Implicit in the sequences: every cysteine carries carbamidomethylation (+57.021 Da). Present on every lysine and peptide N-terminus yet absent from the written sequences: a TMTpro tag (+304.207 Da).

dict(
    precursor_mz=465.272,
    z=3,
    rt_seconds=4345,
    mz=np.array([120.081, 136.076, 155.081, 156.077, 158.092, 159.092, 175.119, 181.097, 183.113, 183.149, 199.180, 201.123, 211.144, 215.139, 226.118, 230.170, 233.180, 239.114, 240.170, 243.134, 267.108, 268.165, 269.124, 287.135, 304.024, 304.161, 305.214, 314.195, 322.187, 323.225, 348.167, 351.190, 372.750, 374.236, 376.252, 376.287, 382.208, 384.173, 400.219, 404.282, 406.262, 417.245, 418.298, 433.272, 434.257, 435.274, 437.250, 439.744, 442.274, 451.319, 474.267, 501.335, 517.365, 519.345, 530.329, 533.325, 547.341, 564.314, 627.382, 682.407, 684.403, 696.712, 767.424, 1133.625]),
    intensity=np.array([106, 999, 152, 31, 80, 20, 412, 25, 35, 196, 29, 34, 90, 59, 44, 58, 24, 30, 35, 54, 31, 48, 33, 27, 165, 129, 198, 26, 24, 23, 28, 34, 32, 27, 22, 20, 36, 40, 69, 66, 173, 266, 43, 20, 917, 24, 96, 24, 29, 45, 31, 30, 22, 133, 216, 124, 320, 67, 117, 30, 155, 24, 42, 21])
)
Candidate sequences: {"EIYGPILER": 0.99}
PTMs: only the fixed ones | Elemental formula: C58[13C]7H105N13[15N]2O18 | Bonds covered: 8 of 8
Labelled peaks: 175.119 = y1, 304.161 = y2, 417.245 = y3, 530.329 = y4, 627.382 = y5, 314.195 = y5^2+, 684.403 = y6, 434.257 = b1, 547.341 = b2, 767.424 = b4, 158.092 = y1-NH3, 287.135 = y2-NH3, 400.219 = y3-NH3, 406.262 = a1, 519.345 = a2, 682.407 = a3, 155.081 = internal GP, 183.149 = internal PI-CO, 211.144 = internal PI, 215.139 = internal LE-CO, 243.134 = internal LE, 268.165 = internal GPI, 136.076 = Y immonium, 305.214 = intact tag

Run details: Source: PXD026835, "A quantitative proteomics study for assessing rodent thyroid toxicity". The origin of the sample is Rattus norvegicus. The sample was digested using trypsin. MS2 spectra: HCD, acquired on Q Exactive HF.